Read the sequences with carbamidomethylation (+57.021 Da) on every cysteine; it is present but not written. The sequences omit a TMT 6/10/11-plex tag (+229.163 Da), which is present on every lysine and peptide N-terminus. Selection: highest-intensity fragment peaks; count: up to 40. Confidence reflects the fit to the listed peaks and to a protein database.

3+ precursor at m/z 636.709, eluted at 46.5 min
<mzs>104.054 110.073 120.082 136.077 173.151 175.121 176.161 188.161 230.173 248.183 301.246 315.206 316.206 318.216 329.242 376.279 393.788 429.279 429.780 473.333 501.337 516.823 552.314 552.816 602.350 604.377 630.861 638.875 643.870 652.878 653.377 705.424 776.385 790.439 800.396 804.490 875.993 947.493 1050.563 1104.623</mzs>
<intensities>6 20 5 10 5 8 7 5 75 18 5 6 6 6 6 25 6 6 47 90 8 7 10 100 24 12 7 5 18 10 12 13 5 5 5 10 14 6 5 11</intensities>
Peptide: VKGDMDVTMPK (confidence 0.99)
Elemental formula: C75[13C]12H149N16[15N]3O23S2
Explained intensity: 73%
Cleavages seen: 7 of 10
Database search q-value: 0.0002
From protein: AHNAK nucleoprotein (Ahnak, E9Q616)
Neutral mass: 1907.105 Da
Matched peaks: 104.054 immonium M, 230.173 tag ion, 301.246 a1, 329.242 b1, 376.279 y1, 429.780 b4^2, 473.333 y2, 552.816 b6^2, 602.350 b7^2, 604.377 y3, 643.870 b8-H2O^2, 652.878 b8^2, 653.377 b8^2 iso1, 705.424 y4, 790.439 y10^2, 804.490 y5, 1050.563 y7, 1104.623 b6

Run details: Recorded for this sample: organism: Mus musculus; material: skin; treatment: vehicle (propylene glycol, ethanol, water); time: 1 week; fraction: 4. Digest: trypsin. Spectra were recorded on Q Exactive using HCD fragmentation.